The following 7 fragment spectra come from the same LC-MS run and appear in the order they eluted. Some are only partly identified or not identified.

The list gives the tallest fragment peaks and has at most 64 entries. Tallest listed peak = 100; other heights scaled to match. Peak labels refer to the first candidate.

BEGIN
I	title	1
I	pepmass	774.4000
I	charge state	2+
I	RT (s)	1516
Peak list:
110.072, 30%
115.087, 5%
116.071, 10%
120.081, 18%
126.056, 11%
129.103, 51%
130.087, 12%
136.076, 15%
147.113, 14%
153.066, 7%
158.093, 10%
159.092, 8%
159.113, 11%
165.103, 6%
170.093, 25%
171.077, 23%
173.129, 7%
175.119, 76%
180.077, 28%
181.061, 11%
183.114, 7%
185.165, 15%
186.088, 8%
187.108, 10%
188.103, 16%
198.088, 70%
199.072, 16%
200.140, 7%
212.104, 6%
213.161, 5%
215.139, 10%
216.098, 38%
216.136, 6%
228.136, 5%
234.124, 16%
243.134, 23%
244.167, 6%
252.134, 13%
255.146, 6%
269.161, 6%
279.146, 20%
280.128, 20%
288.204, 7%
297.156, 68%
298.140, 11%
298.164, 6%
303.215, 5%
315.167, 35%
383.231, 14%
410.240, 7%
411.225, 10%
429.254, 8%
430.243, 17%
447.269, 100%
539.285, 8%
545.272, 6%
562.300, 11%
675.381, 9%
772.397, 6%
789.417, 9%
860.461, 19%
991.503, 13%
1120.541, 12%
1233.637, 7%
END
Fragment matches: y4 = 447.269 | y1 = 175.119 | b2-H2O = 198.088 | b3-H2O = 297.156 | b2 = 216.098 | b3 = 315.167 | int(IE) = 243.134 | y8 = 860.461 | y4-NH3 = 430.243 | a2 = 188.103 | b2-NH3 = 199.072 | int(VI-CO) = 185.165 | y9 = 991.503 | y10 = 1120.541 | b3-NH3 = 298.140 | y5 = 562.300 | int(SV-CO) = 159.113 | int(IE-CO) = 215.139 | b4-NH3 = 411.225 | y1-NH3 = 158.093 | int(SV) = 187.108 | y7 = 789.417 | y6 = 675.381 | int(AN) = 186.088 | y4-H2O = 429.254 | b5-H2O = 539.285 | int(NL-CO) = 200.140 | y11 = 1233.637 | b4-H2O = 410.240 | y5-NH3 = 545.272 | int(SK) = 216.136 | y7-NH3 = 772.397 | int(NL) = 228.136 | y2 = 303.215 | int(VI) = 213.161
Top hit: QSVIEMANLDGSKR [secure, 99%]
Share of listed intensity explained: 63% | Protein match: Pro-epidermal growth factor (EGF, P01133)

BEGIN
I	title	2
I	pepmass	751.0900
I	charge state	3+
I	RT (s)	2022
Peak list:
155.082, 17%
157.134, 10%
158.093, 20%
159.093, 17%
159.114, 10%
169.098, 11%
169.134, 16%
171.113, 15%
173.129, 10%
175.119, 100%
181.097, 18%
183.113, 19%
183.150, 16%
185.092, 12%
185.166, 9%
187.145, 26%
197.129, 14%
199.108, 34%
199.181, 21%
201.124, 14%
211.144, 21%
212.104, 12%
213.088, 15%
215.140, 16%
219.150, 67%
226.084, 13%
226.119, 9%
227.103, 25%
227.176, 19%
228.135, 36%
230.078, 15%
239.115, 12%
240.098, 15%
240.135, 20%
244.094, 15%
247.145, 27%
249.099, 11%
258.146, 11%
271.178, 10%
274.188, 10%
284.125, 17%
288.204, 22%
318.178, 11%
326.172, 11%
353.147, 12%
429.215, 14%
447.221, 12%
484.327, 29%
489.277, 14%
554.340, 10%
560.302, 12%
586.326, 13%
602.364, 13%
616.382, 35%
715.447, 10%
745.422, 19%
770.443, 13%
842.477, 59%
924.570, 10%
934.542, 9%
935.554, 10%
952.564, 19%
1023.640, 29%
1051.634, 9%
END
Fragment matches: y1 = 175.119 | y8 = 842.477 | b3 = 228.135 | y6 = 616.382 | a11 = 1023.640 | y1-NH3 = 158.093 | int(GSL-H2O) = 240.135 | b10 = 952.564 | y7 = 745.422 | int(PEG) = 284.125 | int(GSL) = 258.146 | a10 = 924.570 | y5-H2O^2 = 271.178 | b6 = 554.340 | b10-H2O = 934.542 | b11 = 1051.634
Top hit: GAVLGRPTLSVQQTPEGSLLAR with an M+1 precursor [uncertain, 55%]; GAVLGRPTLSVQ(deam)QTPEGSLLAR [outside chance, 15%]; GAVLGRPTLSVQQ(deam)TPEGSLLAR [outside chance, 15%]
Protein match: Receptor-type tyrosine-protein phosphatase S (PTPRS, Q13332)

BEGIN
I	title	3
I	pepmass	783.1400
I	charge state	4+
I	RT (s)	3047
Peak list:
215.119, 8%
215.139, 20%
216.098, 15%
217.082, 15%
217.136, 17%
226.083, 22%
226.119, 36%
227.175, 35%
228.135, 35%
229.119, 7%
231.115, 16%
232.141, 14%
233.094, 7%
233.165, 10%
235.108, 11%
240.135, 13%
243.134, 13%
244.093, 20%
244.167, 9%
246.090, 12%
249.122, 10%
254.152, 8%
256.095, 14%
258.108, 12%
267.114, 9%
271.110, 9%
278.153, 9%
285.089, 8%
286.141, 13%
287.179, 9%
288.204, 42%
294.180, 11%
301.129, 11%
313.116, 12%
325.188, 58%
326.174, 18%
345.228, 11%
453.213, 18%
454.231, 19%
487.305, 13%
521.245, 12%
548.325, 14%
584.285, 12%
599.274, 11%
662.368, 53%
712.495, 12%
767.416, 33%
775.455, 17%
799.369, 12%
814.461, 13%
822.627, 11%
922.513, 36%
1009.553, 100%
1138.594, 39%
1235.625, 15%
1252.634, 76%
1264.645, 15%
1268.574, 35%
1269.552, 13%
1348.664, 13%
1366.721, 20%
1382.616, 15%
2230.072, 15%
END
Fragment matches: y9 = 1009.553 | y11 = 1252.634 | int(PIN) = 325.188 | y6 = 662.368 | y10 = 1138.594 | y8 = 922.513 | int(PINE) = 454.231 | y7 = 775.455 | y11-NH3 = 1235.625 | y2 = 232.141 | y3 = 345.228
Top hit: (carb)-RPSNYPESYFQRVPINESFISMVIGR [probable, 90%]
Share of listed intensity explained: 35% | Protein match: WASH complex subunit 5 (WASHC5, Q12768)

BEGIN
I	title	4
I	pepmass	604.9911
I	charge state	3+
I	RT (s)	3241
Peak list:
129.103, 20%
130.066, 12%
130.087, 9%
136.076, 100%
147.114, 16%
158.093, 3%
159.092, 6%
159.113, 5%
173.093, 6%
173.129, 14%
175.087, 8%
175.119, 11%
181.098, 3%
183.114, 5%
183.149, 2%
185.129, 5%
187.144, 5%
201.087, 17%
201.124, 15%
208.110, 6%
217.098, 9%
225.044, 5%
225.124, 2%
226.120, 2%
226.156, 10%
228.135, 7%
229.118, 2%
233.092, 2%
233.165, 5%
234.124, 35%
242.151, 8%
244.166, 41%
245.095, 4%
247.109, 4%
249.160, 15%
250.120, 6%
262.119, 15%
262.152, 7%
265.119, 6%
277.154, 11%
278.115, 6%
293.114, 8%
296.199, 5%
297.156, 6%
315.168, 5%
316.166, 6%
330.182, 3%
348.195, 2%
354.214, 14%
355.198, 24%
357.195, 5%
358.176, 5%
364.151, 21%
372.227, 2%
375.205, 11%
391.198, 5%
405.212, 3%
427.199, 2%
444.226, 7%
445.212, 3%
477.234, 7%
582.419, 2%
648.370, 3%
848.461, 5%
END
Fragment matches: imm(Y) = 136.076 | y2 = 244.166 | a2 = 234.124 | y3-NH3 = 355.198 | int(AEY) = 364.151 | y1-H2O = 129.103 | int(AE) = 201.087 | y1 = 147.114 | int(YL-CO) = 249.160 | b2 = 262.119 | int(LS) = 201.124 | y3-H2O = 354.214 | int(LS-CO) = 173.129 | int(YL) = 277.154 | b3 = 375.205 | y2-H2O = 226.156 | y1-NH3 = 130.087 | int(EY) = 293.114 | int(LQ) = 242.151 | b4-H2O = 444.226 | int(LN) = 228.135 | int(YLAE) = 477.234 | int(SLN-H2O) = 297.156 | int(NY-CO) = 250.120 | int(EY-CO) = 265.119 | int(NY) = 278.115 | int(AE-CO) = 173.093 | int(LS-H2O) = 183.114 | y7 = 848.461 | int(SLN) = 315.168 | b3-NH3 = 358.176 | b3-H2O = 357.195 | int(LA) = 185.129 | int(LNY) = 391.198 | b2-NH3 = 245.095 | b4-NH3 = 445.212 | int(FLS-H2O) = 330.182 | y5 = 648.370 | int(QP) = 226.120 | int(FLS) = 348.195 | y3 = 372.227
Top hit: NFLSLNYLAEYLQPK [secure, 99%]
Share of listed intensity explained: 81% | Protein match: Transforming growth factor beta receptor type 3 (TGFBR3, Q03167)

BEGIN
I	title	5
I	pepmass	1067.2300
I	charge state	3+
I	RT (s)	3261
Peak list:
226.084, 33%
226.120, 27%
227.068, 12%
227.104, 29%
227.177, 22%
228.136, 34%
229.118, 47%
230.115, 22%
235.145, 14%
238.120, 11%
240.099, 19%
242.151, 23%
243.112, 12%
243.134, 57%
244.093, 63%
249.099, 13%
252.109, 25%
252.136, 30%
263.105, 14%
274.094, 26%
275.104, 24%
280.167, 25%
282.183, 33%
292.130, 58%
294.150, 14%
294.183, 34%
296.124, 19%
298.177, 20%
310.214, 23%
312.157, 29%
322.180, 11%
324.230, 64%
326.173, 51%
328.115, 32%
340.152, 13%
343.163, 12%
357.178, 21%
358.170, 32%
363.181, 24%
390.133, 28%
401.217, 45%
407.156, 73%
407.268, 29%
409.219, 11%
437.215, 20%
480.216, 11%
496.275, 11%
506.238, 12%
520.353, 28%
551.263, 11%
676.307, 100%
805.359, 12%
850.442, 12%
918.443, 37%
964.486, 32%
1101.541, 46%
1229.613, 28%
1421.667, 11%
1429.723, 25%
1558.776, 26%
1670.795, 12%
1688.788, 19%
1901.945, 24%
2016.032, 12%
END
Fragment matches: y9 = 1101.541 | y3 = 401.217 | y8 = 964.486 | y10 = 1229.613 | y13 = 1558.776 | y12 = 1429.723 | y16 = 1901.945 | y7 = 850.442 | y14-NH3 = 1670.795
Top hit: IVYQDLEPLILTIEESIQHNSSFKPER with an M+1 precursor [probable, 85%]; something else [outside chance, 15%]
Share of listed intensity explained: 14% | Protein match: Aldehyde oxidase (AOX1, Q06278)

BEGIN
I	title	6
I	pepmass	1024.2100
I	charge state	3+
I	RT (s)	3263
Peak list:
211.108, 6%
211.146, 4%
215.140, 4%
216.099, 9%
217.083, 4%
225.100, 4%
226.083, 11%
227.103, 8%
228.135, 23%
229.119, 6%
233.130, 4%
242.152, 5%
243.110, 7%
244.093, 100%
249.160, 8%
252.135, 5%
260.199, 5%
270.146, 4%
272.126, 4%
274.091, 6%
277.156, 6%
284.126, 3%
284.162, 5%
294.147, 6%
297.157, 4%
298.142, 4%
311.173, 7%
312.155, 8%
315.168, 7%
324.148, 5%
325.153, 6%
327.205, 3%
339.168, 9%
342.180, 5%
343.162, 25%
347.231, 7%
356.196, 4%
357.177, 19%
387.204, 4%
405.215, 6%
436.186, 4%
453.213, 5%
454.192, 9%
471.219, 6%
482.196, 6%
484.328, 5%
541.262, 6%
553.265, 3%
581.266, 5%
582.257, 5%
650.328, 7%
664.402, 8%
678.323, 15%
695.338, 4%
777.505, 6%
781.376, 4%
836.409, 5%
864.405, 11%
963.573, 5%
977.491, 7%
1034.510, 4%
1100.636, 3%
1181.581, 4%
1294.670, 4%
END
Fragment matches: b3 = 244.093 | b4 = 343.162 | int(GAV) = 228.135 | int(LDQ) = 357.177 | int(PVSEQH) = 678.323 | b3-H2O = 226.083 | a3 = 216.099 | y6 = 664.402 | a4 = 315.168 | y3 = 347.231 | int(PVSEQ) = 541.262 | int(QLY) = 405.215 | b4-H2O = 325.153 | y7 = 777.505 | y8 = 963.573 | int(VQN) = 342.180 | int(PVS) = 284.162 | y2 = 260.199 | int(QNL) = 356.196 | int(VVQ) = 327.205 | y9 = 1100.636 | b6-NH3 = 553.265
Top hit: DGAVVQNLDQLYIPVSEQHWIGFLSLK with an M+1 precursor [probable, 85%]; something else [outside chance, 15%]
Share of listed intensity explained: 55% | Protein match: Tyrosine-protein kinase receptor TYRO3 (TYRO3, Q06418)

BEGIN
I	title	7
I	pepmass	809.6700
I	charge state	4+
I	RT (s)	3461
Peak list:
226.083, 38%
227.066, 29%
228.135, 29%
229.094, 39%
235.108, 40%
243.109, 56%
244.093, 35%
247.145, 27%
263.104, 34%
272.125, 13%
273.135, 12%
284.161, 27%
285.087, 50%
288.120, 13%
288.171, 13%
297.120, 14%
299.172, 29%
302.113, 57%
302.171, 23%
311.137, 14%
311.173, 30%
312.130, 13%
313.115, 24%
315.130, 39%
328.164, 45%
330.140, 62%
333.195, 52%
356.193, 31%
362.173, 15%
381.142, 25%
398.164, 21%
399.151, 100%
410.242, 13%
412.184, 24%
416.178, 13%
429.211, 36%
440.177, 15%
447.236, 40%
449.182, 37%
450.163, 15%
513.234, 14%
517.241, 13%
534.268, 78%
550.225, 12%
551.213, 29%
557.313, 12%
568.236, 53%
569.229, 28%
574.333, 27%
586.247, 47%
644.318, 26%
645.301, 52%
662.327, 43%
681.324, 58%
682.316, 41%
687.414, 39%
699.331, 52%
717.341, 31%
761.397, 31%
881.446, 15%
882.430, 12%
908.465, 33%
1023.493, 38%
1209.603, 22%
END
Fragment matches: b4-NH3 = 399.151 | y4 = 534.268 | int(TNN) = 330.140 | int(WD) = 302.113 | int(GQG) = 243.109 | y2 = 333.195 | b7-H2O = 699.331 | y5-NH3 = 645.301 | b6-H2O = 586.247 | int(NNV) = 328.164 | y5 = 662.327 | int(DF-CO) = 235.108 | y3 = 447.236 | int(NN) = 229.094 | b3 = 315.130 | b2-H2O = 226.083 | y8 = 1023.493 | int(WDF) = 449.182 | int(TNNV) = 429.211 | b2 = 244.093 | int(DF) = 263.104 | y7 = 908.465 | b7 = 717.341 | int(IGQG) = 356.193 | y6 = 761.397 | b2-NH3 = 227.066 | int(VQ) = 228.135 | int(IGQ) = 299.172 | int(STI-H2O) = 284.161 | int(FV) = 247.145 | y5-H2O = 644.318 | int(STI) = 302.171 | b4-H2O = 398.164 | int(DFV) = 362.173 | b3-H2O = 297.120 | int(TNN-H2O) = 312.130 | b4 = 416.178 | int(DAT) = 288.120 | y4-NH3 = 517.241
Top hit: QDATSTIISITNNVIGQGLVWDFVQSNWK with an M+1 precursor [probable, 90%]
Share of listed intensity explained: 70% | Protein match: Aminopeptidase N (ANPEP, P15144)

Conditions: Source species: Homo sapiens. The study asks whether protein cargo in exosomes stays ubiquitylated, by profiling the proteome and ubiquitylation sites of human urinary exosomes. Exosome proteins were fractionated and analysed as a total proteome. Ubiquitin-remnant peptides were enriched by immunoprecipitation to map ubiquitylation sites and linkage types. Digestion of the proteins employed trypsin. The spectra were recorded with HCD fragmentation.